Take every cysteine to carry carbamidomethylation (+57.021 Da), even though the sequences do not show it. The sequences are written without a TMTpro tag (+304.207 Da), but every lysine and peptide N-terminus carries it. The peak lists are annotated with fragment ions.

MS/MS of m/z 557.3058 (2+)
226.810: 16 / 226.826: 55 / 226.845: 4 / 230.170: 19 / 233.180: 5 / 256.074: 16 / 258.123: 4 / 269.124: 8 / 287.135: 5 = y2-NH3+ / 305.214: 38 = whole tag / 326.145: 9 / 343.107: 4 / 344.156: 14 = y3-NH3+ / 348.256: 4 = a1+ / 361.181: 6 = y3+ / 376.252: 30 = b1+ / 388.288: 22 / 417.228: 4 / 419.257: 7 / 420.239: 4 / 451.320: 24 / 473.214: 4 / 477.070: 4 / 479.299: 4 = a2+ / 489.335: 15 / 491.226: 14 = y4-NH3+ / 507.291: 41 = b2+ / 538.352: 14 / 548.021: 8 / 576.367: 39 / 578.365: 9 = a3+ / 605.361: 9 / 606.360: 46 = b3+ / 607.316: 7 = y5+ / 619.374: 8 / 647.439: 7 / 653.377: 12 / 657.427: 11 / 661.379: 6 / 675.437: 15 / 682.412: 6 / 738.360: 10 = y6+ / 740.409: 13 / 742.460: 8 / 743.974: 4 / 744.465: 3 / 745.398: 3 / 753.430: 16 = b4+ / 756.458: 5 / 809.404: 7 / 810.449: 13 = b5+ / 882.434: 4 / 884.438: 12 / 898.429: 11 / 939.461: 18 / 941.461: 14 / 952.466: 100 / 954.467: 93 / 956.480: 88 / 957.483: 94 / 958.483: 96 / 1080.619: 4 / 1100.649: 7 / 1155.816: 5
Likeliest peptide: AMVFGER
Match probability: 99%
Chemical formula: C43[13C]7H81N11[15N]2O13S | Precursor error: -0.2 ppm | Share of listed intensity explained: 21% | Bonds covered: 5 of 6 | Protein: Spermidine/putrescine transport ATP-binding protein potA (Bd1419, Q6MN44) | Organism: Bdellovibrio bacteriovorus | Neutral mass: 1112.597 Da

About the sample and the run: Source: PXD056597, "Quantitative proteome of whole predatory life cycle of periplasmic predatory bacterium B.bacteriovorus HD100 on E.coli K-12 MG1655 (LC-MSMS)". The sample was prepared from Bdellovibrio bacteriovorus HD100. Sample conditions: strain: HD100 and K-12 MG1655; material: cell pellet; genotype: wild type; medium: Ca/HEPES buffer. Digestion protease: trypsin. Instrument: Orbitrap Fusion Lumos.